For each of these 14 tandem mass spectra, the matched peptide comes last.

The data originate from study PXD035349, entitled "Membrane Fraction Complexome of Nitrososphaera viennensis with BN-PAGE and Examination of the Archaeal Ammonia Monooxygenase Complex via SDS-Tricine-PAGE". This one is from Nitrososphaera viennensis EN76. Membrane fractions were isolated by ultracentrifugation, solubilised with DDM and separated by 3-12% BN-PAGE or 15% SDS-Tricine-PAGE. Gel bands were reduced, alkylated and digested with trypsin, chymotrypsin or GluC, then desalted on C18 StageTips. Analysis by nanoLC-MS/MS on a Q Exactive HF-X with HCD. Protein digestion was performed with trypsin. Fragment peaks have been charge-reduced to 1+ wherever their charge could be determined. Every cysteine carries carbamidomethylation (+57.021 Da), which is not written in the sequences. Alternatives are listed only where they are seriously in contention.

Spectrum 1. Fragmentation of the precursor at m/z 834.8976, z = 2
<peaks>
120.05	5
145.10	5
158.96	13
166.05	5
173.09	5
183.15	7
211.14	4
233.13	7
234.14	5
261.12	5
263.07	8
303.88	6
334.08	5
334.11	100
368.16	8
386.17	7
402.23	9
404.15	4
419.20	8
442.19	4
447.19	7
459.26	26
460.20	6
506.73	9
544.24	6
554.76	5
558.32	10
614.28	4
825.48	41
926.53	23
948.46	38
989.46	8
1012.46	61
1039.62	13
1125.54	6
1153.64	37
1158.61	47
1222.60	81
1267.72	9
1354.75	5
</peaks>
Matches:
- ADM[+15.9949]LPLPYM[+15.9949]EELSK | probable
Fragment assignments: 334.11 (b3); 1222.60 (y10); 1012.46 (y8); 1158.61 (y10-CH4SO); 948.46 (y8-CH4SO); 506.73 (y8^2+); 263.07 (internal DM[+15.9949]); 419.20 (a4); 183.15 (internal LP-CO); 233.13 (internal M[+15.9949]L-CO); 447.19 (b4); 544.24 (b5); 1125.54 (y9); 234.14 (y2); 261.12 (internal M[+15.9949]L); 211.14 (internal LP)

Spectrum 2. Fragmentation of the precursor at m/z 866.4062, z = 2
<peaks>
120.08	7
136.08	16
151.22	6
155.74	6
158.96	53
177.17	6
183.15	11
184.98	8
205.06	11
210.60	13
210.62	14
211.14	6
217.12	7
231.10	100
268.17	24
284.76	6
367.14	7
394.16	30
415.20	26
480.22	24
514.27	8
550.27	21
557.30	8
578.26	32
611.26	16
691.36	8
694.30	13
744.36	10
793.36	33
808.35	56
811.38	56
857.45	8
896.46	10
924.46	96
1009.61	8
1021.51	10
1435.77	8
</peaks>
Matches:
- HDNIMTVIPIGM[+15.9949]YPD | secure
Fragment assignments: 231.10 (y2); 924.46 (b8); 808.35 (y7); 811.38 (b7); 793.36 (b7-H2O); 578.26 (internal PIGM[+15.9949]Y); 394.16 (y3); 415.20 (internal PIGM[+15.9949]); 268.17 (internal PIG); 480.22 (b4); 136.08 (imm Y); 611.26 (b5); 694.30 (b6-H2O); 205.06 (internal GM[+15.9949]); 183.15 (internal IP-CO); 744.36 (y7-CH4SO); 1021.51 (b9); 896.46 (a8); 367.14 (b3); 211.14 (internal IP)

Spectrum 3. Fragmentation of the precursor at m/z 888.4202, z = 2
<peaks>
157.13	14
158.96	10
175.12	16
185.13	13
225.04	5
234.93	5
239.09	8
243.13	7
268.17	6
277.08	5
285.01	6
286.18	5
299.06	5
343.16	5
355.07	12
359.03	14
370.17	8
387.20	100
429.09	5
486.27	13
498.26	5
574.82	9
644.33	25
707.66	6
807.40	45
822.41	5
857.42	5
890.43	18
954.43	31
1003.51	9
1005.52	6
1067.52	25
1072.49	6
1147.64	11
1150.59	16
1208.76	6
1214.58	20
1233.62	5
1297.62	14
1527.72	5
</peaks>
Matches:
- ALTEM[+15.9949]FLM[+15.9949]YGTVPDR | secure
Fragment assignments: 387.20 (y3); 807.40 (y7); 954.43 (y8); 644.33 (y6); 1067.52 (y9); 1214.58 (y10); 890.43 (y8-CH4SO); 175.12 (y1); 1150.59 (y10-CH4SO); 1297.62 (y11-CH4SO); 157.13 (a2); 185.13 (b2); 486.27 (y4); 370.17 (y3-NH3); 268.17 (b3-H2O); 277.08 (internal EM[+15.9949]); 1527.72 (y13-CH4SO); 498.26 (b5-CH4SO); 822.41 (b7); 286.18 (b3)

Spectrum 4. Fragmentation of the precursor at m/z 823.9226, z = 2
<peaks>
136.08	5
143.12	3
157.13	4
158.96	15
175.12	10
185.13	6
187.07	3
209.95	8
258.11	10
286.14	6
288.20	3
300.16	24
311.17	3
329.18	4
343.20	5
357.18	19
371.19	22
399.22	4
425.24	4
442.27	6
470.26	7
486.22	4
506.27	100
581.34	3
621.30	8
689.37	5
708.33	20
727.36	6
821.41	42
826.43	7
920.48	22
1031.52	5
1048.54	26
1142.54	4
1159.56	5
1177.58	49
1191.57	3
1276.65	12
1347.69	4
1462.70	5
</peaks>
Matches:
- IADAVEQVLSDPAYR | secure
Fragment assignments: 506.27 (y4); 1177.58 (y10); 821.41 (y7); 1048.54 (y9); 300.16 (b3); 920.48 (y8); 371.19 (b4); 708.33 (y6); 357.18 (internal VEQ); 1276.65 (y11); 175.12 (y1); 258.11 (internal EQ); 621.30 (y5); 826.43 (b8); 470.26 (b5); 185.13 (b2); 442.27 (a5); 286.14 (internal DAV); 727.36 (b7); 1462.70 (y13); 1031.52 (y9-NH3); 1159.56 (y10-H2O); 343.20 (a4); 136.08 (imm Y); 157.13 (a2); 1347.69 (y12); 187.07 (internal AD)

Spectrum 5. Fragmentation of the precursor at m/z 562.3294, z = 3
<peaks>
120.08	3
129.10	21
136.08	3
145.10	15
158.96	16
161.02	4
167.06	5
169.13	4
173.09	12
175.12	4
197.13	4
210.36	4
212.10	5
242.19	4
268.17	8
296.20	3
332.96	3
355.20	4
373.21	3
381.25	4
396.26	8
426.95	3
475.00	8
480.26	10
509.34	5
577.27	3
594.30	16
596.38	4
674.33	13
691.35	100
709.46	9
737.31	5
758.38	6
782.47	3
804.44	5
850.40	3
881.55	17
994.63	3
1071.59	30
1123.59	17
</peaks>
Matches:
- TAISLKPAVLPNTFGR | secure
Fragment assignments: 691.35 (y6); 1071.59 (y10); 881.55 (b9); 594.30 (y5); 145.10 (a2); 674.33 (y6-NH3); 173.09 (b2); 480.26 (y4); 268.17 (b3-H2O); 396.26 (internal KPAV); 804.44 (y7); 212.10 (internal PN); 381.25 (internal PAVL); 355.20 (b4-H2O); 596.38 (b6-H2O); 175.12 (y1); 242.19 (internal LK); 120.08 (imm F); 782.47 (b8); 994.63 (b10); 577.27 (y5-NH3); 373.21 (b4)

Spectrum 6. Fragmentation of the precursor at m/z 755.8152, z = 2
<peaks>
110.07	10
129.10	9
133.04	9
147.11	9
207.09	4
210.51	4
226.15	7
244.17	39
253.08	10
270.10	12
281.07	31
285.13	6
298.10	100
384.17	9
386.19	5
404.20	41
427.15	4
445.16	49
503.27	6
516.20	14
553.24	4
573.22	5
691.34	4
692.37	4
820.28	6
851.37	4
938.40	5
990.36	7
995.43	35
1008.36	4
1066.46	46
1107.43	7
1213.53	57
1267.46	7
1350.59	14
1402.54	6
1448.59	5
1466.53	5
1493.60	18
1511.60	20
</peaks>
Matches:
- CHFAGSCSTVCPK | secure
Fragment assignments: 298.10 (b2); 1213.53 (y11); 445.16 (b3); 1066.46 (y10); 404.20 (y3); 244.17 (y2); 995.43 (y9); 1350.59 (y12); 516.20 (b4); 270.10 (a2); 110.07 (imm H); 129.10 (y1-H2O); 133.04 (a1); 147.11 (y1); 226.15 (y2-H2O); 1107.43 (b10); 990.36 (b9-H2O); 1267.46 (b11); 503.27 (y4); 820.28 (b7); 285.13 (internal HF); 573.22 (b5); 938.40 (y8); 386.19 (y3-H2O); 851.37 (y7); 691.34 (y6); 427.15 (b3-H2O); 1008.36 (b9)

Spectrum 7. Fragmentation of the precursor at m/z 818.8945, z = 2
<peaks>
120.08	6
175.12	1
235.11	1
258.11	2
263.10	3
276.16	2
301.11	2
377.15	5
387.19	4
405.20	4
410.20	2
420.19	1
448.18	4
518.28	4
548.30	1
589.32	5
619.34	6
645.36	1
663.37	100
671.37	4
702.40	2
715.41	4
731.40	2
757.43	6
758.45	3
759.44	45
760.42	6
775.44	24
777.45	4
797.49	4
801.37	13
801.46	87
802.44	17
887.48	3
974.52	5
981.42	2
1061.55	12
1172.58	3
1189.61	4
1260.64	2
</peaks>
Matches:
- FDNAQSSGQIAIEEK | secure
Fragment assignments: 1061.55 (y10); 120.08 (imm F); 589.32 (y5); 377.15 (b3); 974.52 (y9); 387.19 (y3-H2O); 405.20 (y3); 1189.61 (y11); 448.18 (b4); 518.28 (y4); 1172.58 (y11-NH3); 263.10 (b2); 887.48 (y8); 702.40 (y6); 276.16 (y2); 1260.64 (y12); 420.19 (a4); 235.11 (a2)

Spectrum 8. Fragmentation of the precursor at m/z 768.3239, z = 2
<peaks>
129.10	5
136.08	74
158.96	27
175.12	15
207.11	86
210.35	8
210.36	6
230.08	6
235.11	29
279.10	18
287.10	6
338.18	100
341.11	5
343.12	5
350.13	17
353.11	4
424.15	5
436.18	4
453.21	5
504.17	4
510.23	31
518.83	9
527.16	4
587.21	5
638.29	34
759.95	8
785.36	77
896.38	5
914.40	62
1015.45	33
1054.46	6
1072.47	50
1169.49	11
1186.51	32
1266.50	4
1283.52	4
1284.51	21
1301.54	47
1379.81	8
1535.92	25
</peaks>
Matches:
- AYDNGTEFQGDYR | secure
Fragment assignments: 338.18 (y2); 207.11 (a2); 785.36 (y6); 136.08 (imm Y); 914.40 (y7); 1072.47 (y9); 1301.54 (y11); 638.29 (y5); 1015.45 (y8); 1186.51 (y10); 510.23 (y4); 235.11 (b2); 1284.51 (y11-NH3); 279.10 (internal YD); 350.13 (b3); 175.12 (y1); 1169.49 (y10-NH3); 287.10 (internal DNG); 1054.46 (y9-H2O); 230.08 (internal DN); 896.38 (y7-H2O); 453.21 (y3); 1283.52 (y11-H2O); 504.17 (b5-NH3); 436.18 (y3-NH3)

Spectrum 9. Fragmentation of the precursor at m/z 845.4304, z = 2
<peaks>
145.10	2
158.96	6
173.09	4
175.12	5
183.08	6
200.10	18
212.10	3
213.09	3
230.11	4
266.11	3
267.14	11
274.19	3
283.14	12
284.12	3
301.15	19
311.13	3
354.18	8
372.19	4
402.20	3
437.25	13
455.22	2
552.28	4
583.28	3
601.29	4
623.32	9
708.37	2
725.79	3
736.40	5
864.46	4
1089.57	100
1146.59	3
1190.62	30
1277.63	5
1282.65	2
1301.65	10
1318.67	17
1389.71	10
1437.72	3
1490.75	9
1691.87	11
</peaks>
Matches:
- AQTAQTPQQLADYVR | secure
Fragment assignments: 1089.57 (y9); 1190.62 (y10); 301.15 (b3); 200.10 (b2); 1318.67 (y11); 437.25 (y3); 283.14 (b3-H2O); 1301.65 (y11-NH3); 1389.71 (y12); 623.32 (y5); 1490.75 (y13); 354.18 (b4-H2O); 183.08 (b2-NH3); 736.40 (y6); 175.12 (y1); 173.09 (internal TA); 864.46 (y7); 601.29 (b6); 372.19 (b4); 552.28 (y4); 230.11 (internal QT); 284.12 (b3-NH3); 583.28 (b6-H2O); 212.10 (internal QT-H2O); 402.20 (internal TAQT); 274.19 (y2); 455.22 (internal QTPQ); 145.10 (internal TA-CO)

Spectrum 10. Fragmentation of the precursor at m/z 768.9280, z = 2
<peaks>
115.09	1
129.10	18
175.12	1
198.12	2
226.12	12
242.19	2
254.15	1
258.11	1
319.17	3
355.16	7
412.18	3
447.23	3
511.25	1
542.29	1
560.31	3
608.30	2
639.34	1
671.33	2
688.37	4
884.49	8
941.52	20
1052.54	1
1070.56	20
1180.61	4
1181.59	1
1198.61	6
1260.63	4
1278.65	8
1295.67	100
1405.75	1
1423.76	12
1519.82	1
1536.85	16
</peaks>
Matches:
- IKPQEGPVQIQGSR | secure
Fragment assignments: 1295.67 (y12); 941.52 (y9); 1070.56 (y10); 1536.85 (p); 1423.76 (y13); 226.12 (internal PQ); 1278.65 (y12-NH3); 884.49 (y8); 355.16 (internal PQE); 1198.61 (y11); 688.37 (y6); 1180.61 (y11-H2O); 447.23 (y4); 560.31 (y5); 412.18 (internal PQEG); 319.17 (y3); 198.12 (internal PQ-CO); 242.19 (b2); 608.30 (internal PQEGPV); 1405.75 (y13-H2O); 1052.54 (y10-H2O); 254.15 (internal GPV); 1181.59 (y11-NH3); 639.34 (y12-H2O^2+); 175.12 (y1)

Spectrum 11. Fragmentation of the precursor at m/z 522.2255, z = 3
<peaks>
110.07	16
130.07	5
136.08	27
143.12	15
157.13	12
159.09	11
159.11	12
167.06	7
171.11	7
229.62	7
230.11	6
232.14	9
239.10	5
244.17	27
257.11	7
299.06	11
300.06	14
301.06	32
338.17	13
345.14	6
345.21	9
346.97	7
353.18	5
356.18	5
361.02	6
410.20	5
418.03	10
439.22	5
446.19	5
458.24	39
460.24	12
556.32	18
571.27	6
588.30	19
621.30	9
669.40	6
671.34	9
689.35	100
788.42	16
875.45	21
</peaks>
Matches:
- WHDTMSWYPEGR | probable
Fragment assignments: 458.24 (y4); 136.08 (imm Y); 110.07 (imm H); 159.09 (imm W); 232.14 (y2); 621.30 (y5); 229.62 (y4^2+)

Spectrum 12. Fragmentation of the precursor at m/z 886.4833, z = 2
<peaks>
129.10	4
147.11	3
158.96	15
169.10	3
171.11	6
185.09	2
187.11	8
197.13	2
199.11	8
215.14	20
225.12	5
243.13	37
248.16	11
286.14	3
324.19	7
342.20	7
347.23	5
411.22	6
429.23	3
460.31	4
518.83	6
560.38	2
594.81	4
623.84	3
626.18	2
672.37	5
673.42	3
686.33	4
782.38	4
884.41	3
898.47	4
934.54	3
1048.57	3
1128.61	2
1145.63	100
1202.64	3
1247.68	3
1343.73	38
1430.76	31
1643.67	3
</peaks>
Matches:
- ELVSPTPNNFNVLVTK | secure
Fragment assignments: 1145.63 (y10); 1343.73 (y12); 243.13 (b2); 1430.76 (y13); 215.14 (a2); 248.16 (y2); 199.11 (internal PT); 187.11 (internal VS); 342.20 (b3); 324.19 (b3-H2O); 411.22 (b4-H2O); 171.11 (internal PT-CO); 347.23 (y3); 225.12 (b2-H2O); 672.37 (y12^2+); 460.31 (y4); 129.10 (y1-H2O); 686.33 (internal PNNFNV); 623.84 (y11^2+); 934.54 (y8); 429.23 (b4); 673.42 (y6); 286.14 (internal SPT); 169.10 (internal VS-H2O); 147.11 (y1); 1048.57 (y9); 185.09 (internal SP); 1128.61 (y10-NH3)

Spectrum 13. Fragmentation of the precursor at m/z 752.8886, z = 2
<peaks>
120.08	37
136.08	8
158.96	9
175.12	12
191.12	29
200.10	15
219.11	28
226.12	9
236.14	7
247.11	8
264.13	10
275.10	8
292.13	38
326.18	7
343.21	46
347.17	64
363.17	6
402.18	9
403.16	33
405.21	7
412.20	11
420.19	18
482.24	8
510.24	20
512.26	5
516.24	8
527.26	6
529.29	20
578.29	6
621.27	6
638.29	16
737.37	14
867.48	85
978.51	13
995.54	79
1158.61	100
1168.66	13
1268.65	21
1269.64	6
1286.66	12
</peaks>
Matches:
- FAQYQIPQWPAR | secure
Fragment assignments: 1158.61 (y9); 867.48 (y7); 995.54 (y8); 347.17 (b3); 343.21 (y3); 292.13 (internal QY); 120.08 (imm F); 191.12 (a2); 219.11 (b2); 510.24 (b4); 529.29 (y4); 420.19 (internal QYQ); 638.29 (b5); 200.10 (internal AQ); 737.37 (y6-NH3); 978.51 (y8-NH3); 175.12 (y1); 1286.66 (y10); 412.20 (internal PQW); 264.13 (internal QY-CO); 226.12 (internal PQ); 482.24 (a4); 136.08 (imm Y); 405.21 (internal YQI); 326.18 (y3-NH3); 363.17 (internal AQY); 621.27 (b5-NH3); 1269.64 (y10-NH3); 512.26 (y4-NH3)

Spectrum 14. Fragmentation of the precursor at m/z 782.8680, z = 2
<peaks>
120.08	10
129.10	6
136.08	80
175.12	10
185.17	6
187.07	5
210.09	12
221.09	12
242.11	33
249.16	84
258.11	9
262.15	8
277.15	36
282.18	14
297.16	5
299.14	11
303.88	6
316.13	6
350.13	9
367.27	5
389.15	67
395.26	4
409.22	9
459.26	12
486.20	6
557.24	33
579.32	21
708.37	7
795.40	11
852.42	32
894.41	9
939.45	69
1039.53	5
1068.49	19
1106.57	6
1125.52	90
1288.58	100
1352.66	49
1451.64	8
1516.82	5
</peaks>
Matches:
- IYYGESGSEGLFSR | secure
Fragment assignments: 1288.58 (y12); 1125.52 (y11); 249.16 (a2); 136.08 (imm Y); 939.45 (y9); 277.15 (b2); 852.42 (y8); 579.32 (y5); 1068.49 (y10); 221.09 (internal YG); 795.40 (y7); 120.08 (imm F); 175.12 (y1); 409.22 (y3); 350.13 (internal YGE); 1451.64 (y13); 262.15 (y2); 708.37 (y6); 187.07 (internal GE)